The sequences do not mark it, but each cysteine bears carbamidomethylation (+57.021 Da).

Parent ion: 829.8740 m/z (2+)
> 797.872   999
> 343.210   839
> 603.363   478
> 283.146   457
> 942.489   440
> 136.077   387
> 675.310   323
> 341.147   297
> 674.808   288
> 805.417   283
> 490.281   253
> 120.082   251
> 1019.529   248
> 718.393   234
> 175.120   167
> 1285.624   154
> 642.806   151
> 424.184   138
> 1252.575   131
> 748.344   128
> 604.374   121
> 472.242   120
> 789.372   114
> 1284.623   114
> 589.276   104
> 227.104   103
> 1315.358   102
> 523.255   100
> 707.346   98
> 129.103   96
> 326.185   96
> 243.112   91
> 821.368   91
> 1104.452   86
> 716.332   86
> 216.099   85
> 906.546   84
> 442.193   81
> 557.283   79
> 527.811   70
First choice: YFGDSM[Oxidation]HSDIFPAR, 0.99
Modified residues: oxidation on M6; Chemical formula: C74H103N19O23S; Error: +8.4 ppm; Intensity explained: 68%; From protein: 5'-nucleotidase domain-containing protein 1 (NT5DC1, Q5TFE4); Position in protein: 310-323; Taxon: Homo sapiens; Observed mass: 1657.733 Da; Order not shown by the fragments: G3-M6, P12-A13
Fragment ions:
> 797.872   999 p-64^2+
> 343.210   839 y3
> 603.363   478 y5
> 283.146   457 a2
> 942.489   440 y8
> 136.077   387 Y immonium
> 675.310   323 y12^2+ 13C
> 341.147   297 ?
> 674.808   288 y12^2+
> 805.417   283 y7
> 490.281   253 y4
> 120.082   251 F immonium
> 1019.529   248 ?
> 718.393   234 y6
> 175.120   167 y1
> 1285.624   154 ?
> 642.806   151 y12-64^2+
> 424.184   138 ?
> 1252.575   131 ?
> 748.344   128 y13^2+
> 604.374   121 ?
> 472.242   120 ?
> 789.372   114 ?
> 1284.623   114 ?
> 589.276   104 ?
> 227.104   103 ?
> 1315.358   102 ?
> 523.255   100 ?
> 707.346   98 ?
> 129.103   96 ?
> 326.185   96 y3-17
> 243.112   91 ?
> 821.368   91 p-17^2+
> 1104.452   86 ?
> 716.332   86 ?
> 216.099   85 ?
> 906.546   84 ?
> 442.193   81 ?
> 557.283   79 ?
> 527.811   70 ?

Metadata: The biological material was derived from Homo sapiens. Frag. method: HCD.